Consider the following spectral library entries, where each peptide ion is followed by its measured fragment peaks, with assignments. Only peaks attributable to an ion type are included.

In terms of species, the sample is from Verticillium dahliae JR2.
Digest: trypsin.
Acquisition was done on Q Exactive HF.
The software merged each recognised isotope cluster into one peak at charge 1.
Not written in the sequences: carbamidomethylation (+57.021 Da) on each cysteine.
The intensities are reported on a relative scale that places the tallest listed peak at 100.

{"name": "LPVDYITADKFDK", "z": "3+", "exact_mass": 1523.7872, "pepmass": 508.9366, "MZ": [824.41, 169.13, 475.22, 312.15, 136.08, 129.10, 723.37, 197.13, 652.33, 588.30, 130.09, 183.15, 279.10, 147.11, 120.08, 251.10, 560.31, 1215.60, 409.21, 537.30, 378.17, 262.14, 211.14, 1314.65, 608.30, 471.24, 244.13, 1100.56, 215.14, 391.19, 425.24, 806.40, 187.11, 215.10, 416.22, 706.37], "abundance": [100, 99, 76, 75, 58, 57, 54, 40, 35, 31, 30, 30, 29, 28, 27, 26, 22, 22, 22, 20, 16, 15, 15, 15, 14, 13, 12, 11, 11, 8, 7, 6, 5, 5, 5, 4], "ann": ["y7", "internal-PV-CO", "internal-PVDY", "internal-PVD", "imm(Y)", "y1-H2O", "y6", "internal-PV", "y5", "b5", "y1-NH3", "a2", "internal-DY", "y1", "imm(F)", "internal-DY-CO", "a5", "y10", "y3", "y4", "internal-VDY", "y2", "b2", "y11", "y10++", "y12+++", "y2-H2O", "y9", "internal-IT", "y3-H2O", "b4", "y7-H2O", "internal-VD-CO", "internal-VD", "internal-TADK", "y12++"]}
Posterior probability: 99%

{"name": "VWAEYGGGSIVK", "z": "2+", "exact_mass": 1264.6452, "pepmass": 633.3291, "MZ": [980.50, 286.16, 258.16, 780.43, 617.36, 909.47, 159.09, 357.19, 129.10, 201.09, 136.08, 147.11, 246.18, 258.12, 173.09, 130.09, 387.17, 230.13, 891.45, 560.34, 201.12, 962.49, 446.30, 102.06, 359.27, 1166.59, 503.32, 364.15, 173.13, 575.28, 486.24], "abundance": [100, 76, 65, 40, 38, 34, 26, 16, 15, 14, 13, 13, 11, 9, 8, 8, 7, 7, 6, 5, 5, 5, 4, 4, 4, 3, 2, 2, 2, 2, 2], "ann": ["y10", "b2", "a2", "y8", "y7", "y9", "imm(W)", "b3", "y1-H2O", "internal-AE", "imm(Y)", "y1", "y2", "internal-WA", "internal-AE-CO", "y1-NH3", "internal-WAE", "internal-WA-CO", "y9-H2O", "y6", "internal-SI", "y10-H2O", "y4", "imm(E)", "y3", "y11", "y5", "internal-AEY", "internal-SI-CO", "y11-NH3++", "b4"]}
Posterior probability: 99%

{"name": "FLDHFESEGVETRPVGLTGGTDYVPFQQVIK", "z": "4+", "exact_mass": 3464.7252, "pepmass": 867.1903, "MZ": [859.50, 2345.10, 2508.17, 2014.98, 1913.94, 501.25, 600.31, 1800.85, 1743.82, 1547.71, 2129.03, 2480.16, 286.14, 263.14, 660.32, 762.46, 1996.96, 373.19, 713.40, 1062.45, 615.39, 513.25, 1161.52, 789.35, 1121.63, 1005.42, 1036.50, 1245.58], "abundance": [100, 57, 21, 12, 12, 10, 9, 7, 7, 7, 6, 6, 5, 5, 4, 4, 4, 4, 4, 3, 3, 3, 3, 3, 3, 2, 2, 2], "ann": ["y7", "b22", "b23", "b18", "b17", "internal-PFQQ", "internal-PFQQV", "b16", "b15", "b13", "b20", "a23", "internal-EGV", "internal-YV", "b5", "y6", "b18-H2O", "internal-PFQ", "internal-PFQQVI", "b9", "y5", "b4", "b10", "b6", "y9", "b8", "b19++", "b23-H2O++"]}
Posterior probability: 99%

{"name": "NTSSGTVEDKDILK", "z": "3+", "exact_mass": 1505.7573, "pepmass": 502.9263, "MZ": [147.11, 860.47, 188.10, 129.10, 1204.64, 959.54, 130.09, 216.10, 731.43, 1117.61, 1291.68, 260.20, 373.28, 488.31, 616.40, 173.13, 199.07, 1186.63, 842.45, 1060.58, 201.12, 147.08, 246.11, 333.14, 175.07, 228.10, 472.24, 229.12, 286.10, 488.20, 198.09, 1099.60, 159.08], "abundance": [100, 97, 87, 77, 67, 64, 63, 57, 57, 51, 45, 41, 31, 29, 24, 20, 19, 19, 17, 17, 15, 14, 13, 13, 12, 11, 11, 10, 10, 10, 9, 9, 9], "ann": ["y1", "y7", "a2", "y1-H2O", "y11", "y8", "y1-NH3", "b2", "y6", "y10", "y12", "y2", "y3", "y4", "y5", "internal-TV-CO", "b2-NH3", "y11-H2O", "y7-H2O", "y9", "internal-TV", "internal-SS-CO", "internal-SGT", "internal-TSSG", "internal-SS", "internal-SGT-H2O", "internal-VEDK", "internal-VE", "b3-NH3", "internal-EDKD", "b2-H2O", "y10-H2O", "internal-GT"]}
Posterior probability: 99%

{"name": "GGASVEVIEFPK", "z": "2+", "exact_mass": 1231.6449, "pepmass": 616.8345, "MZ": [861.47, 86.10, 244.17, 129.10, 255.11, 732.43, 391.23, 960.53, 120.08, 147.11, 141.07, 159.11, 186.09, 520.28, 633.36, 273.12, 215.14, 201.12, 129.07, 130.09, 187.11, 229.12, 169.10, 344.19, 471.24, 354.18, 483.22, 1047.56, 243.13, 226.15, 245.12, 372.18, 159.08, 502.26], "abundance": [100, 83, 79, 59, 46, 43, 41, 40, 38, 36, 35, 31, 30, 26, 23, 22, 13, 13, 12, 12, 11, 11, 11, 10, 10, 9, 9, 9, 9, 9, 8, 8, 8, 7], "ann": ["y7", "imm(L/I)", "y2", "y1-H2O", "b4-H2O", "y6", "y3", "y8", "imm(F)", "y1", "internal-AS-H2O", "internal-SV-CO", "b3", "y4", "y5", "b4", "internal-IE-CO", "internal-VE-CO", "internal-GA", "y1-NH3", "internal-SV", "internal-VE", "internal-SV-H2O", "a5", "internal-EVIE", "b5-H2O", "b6-H2O", "y9", "internal-IE", "y2-H2O", "a4", "b5", "internal-AS", "y4-H2O"]}
Posterior probability: 90%